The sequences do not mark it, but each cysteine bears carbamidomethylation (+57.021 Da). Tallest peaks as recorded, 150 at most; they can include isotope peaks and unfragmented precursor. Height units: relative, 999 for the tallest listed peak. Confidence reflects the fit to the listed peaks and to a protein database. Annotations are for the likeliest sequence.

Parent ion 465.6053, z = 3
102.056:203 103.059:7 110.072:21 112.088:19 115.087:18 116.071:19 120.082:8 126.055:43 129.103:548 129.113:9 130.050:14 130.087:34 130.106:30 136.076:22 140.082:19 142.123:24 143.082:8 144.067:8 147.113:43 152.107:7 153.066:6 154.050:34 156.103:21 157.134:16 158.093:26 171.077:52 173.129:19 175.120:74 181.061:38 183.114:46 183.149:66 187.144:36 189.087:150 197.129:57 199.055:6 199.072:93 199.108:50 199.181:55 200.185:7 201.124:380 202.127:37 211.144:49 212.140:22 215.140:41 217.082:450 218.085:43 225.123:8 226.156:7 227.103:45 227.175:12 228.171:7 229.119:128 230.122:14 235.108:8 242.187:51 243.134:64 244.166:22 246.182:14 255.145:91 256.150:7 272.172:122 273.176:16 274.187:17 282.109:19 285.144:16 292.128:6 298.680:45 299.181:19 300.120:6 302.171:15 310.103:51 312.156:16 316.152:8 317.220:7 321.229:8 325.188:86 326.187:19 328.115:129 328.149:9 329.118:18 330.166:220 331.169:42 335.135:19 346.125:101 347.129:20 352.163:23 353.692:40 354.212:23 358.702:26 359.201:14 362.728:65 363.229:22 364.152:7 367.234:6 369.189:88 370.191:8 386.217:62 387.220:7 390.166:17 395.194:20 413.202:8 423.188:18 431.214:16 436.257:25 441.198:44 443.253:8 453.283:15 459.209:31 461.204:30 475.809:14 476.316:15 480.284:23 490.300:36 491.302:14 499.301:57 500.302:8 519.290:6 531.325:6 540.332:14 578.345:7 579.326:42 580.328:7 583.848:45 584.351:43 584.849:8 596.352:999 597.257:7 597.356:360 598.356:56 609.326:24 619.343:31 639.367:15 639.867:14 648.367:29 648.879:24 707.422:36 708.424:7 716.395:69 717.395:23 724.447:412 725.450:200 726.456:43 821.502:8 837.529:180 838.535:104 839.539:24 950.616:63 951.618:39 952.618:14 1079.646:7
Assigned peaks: E immonium at 102.056, E immonium 13C at 103.059, R-NH3 immonium at 112.088, R immonium at 129.113, y1-NH3 at 158.093, y1 at 175.120, int PI-CO at 183.149, int ES-CO at 189.087, int ES-H2O at 199.072, int LI-CO at 199.181, int LI-CO 13C at 200.185, a2 at 201.124, a2 13C at 202.127, int PI at 211.144, int EL-CO at 215.140, int ES at 217.082, int ES 13C at 218.085, int EL-H2O at 225.123, int KP at 226.156, int LI at 227.175, b2 at 229.119, b2 13C at 230.122, int IK at 242.187, int EL at 243.134, y2-NH3 at 255.145, y2-NH3 13C at 256.150, y2 at 272.172, y2 13C at 273.176, y5 2+ at 298.680, y5 2+ 13C at 299.181, int SEL-H2O at 312.156, b3 at 316.152, int PIN at 325.188, int ESE-H2O at 328.115, int ESE-H2O 13C at 329.118, int SEL at 330.166, int SEL 13C at 331.169, int ESE at 346.125, int ESE 13C at 347.129, y6-NH3 2+ at 354.212, y6 2+ at 362.728, y6 2+ 13C at 363.229, y3-NH3 at 369.189, y3-NH3 13C at 370.191, y3 at 386.217, y3 13C at 387.220, int SELI at 443.253, int KPIN at 453.283, int ESEL at 459.209, y8 2+ at 475.809, y4 at 499.301, y4 13C at 500.302, y9-H2O 2+ at 531.325, y9 2+ at 540.332, y5-NH3 at 579.326, y5-NH3 13C at 580.328, y10 2+ at 583.848, y10 2+ 13C at 584.351, y10 2+ 13C2 at 584.849, y5 at 596.352, y5 13C at 597.356, y5 13C2 at 598.356, y11-H2O 2+ at 639.367, y11-H2O 2+ 13C at 639.867, y11 2+ at 648.367, y6-NH3 at 707.422, y6-NH3 13C at 708.424, y6 at 724.447, y6 13C at 725.450, y6 13C2 at 726.456, y7 at 837.529, y7 13C at 838.535, y7 13C2 at 839.539, y8 at 950.616, y8 13C at 951.618, y8 13C2 at 952.618
Putative peptide: VESELIKPINPR
Estimated confidence: 99%
Competing matches: n/a
PTMs: none | Formula: C62H107N17O19 | Mass error: +0.8 ppm | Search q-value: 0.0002 | Protein: Vitamin K-dependent protein S (PROS1, P07225) | Protein positions: 434-445 | Taxon: Homo sapiens | Observed mass: 1393.794 Da | Stretches of unproven order: none

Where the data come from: The biological material was derived from Homo sapiens. Proteins were subjected to digestion with trypsin. The fragmentation method was HCD, and the measurements were made on Q Exactive.